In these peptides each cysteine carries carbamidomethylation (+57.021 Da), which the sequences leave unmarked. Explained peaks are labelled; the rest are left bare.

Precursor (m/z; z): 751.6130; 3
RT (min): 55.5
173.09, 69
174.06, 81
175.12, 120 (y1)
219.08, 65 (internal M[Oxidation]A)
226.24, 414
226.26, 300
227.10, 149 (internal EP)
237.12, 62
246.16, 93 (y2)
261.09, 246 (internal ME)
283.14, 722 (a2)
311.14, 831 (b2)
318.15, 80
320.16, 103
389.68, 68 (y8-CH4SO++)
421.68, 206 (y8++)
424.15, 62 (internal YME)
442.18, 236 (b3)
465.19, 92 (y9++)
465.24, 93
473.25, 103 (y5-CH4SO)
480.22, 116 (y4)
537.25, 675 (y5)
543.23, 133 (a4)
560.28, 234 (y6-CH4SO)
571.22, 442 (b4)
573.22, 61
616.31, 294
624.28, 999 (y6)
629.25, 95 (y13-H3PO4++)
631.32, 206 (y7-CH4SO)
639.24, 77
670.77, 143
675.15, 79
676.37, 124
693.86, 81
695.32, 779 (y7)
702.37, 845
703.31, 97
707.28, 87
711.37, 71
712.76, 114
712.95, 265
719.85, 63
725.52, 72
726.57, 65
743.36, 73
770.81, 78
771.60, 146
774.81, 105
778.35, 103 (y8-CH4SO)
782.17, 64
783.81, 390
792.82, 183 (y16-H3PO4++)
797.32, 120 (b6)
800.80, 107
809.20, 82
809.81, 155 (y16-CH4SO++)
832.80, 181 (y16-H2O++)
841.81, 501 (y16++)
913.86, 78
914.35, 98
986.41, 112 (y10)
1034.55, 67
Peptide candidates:
1) FYMEPETSDS[Phospho]GSM[Oxidation]ASGSM[Oxidation]AR - about even
2) FYMEPETS[Phospho]DSGSM[Oxidation]ASGSM[Oxidation]AR - about even
3) FYMEPET[Phospho]SDSGSM[Oxidation]ASGSM[Oxidation]AR - less likely

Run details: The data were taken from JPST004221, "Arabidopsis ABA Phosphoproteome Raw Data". organism=Arabidopsis thaliana. Peptides were generated by digestion with trypsin. Acquired on Q Exactive with HCD.